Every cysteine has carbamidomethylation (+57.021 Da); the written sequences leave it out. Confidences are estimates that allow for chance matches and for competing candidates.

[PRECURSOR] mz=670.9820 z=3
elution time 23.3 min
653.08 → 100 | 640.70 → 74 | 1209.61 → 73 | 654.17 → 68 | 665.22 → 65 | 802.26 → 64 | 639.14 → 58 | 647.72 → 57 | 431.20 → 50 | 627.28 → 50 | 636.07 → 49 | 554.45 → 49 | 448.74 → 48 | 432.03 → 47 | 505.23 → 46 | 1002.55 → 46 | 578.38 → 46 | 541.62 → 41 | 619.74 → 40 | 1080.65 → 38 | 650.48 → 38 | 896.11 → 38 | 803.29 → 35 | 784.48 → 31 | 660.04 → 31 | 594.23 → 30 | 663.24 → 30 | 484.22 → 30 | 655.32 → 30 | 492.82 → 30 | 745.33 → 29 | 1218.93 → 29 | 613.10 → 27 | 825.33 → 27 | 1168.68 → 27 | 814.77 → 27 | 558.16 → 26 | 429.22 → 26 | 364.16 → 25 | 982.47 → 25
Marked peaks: 578.38 is y5; 802.26 is y7; 1002.55 is y9; 558.16 is y10++; 594.23 is y11++; 554.45 is y15+++; 825.33 is b7; 448.74 is b8++; 505.23 is b9++; 1080.65 is b10; 1209.61 is b11; 613.10 is b17+++; 492.82 is y9-H2O++; 1168.68 is y11-H2O; 803.29 is y7 M+1
Top candidate: HRGESEEALAEHSTACAR [0.90]
Mods: only the fixed ones | Calculated monoisotopic mass: 2009.8973 Da | Precursor mass error: +13.3 ppm | Matched intensity: 36% | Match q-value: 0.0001 | Precursor neutral mass: 2009.924 Da

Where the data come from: Experimental condition: organism: Azotobacter chroococcum; strain: NCIMB 8003; material: cells. Enzyme: trypsin. The measurements used Orbitrap Fusion as the mass spectrometer and CID for fragmentation. Low-resolution MS/MS; allow 0.5 m/z on fragment masses.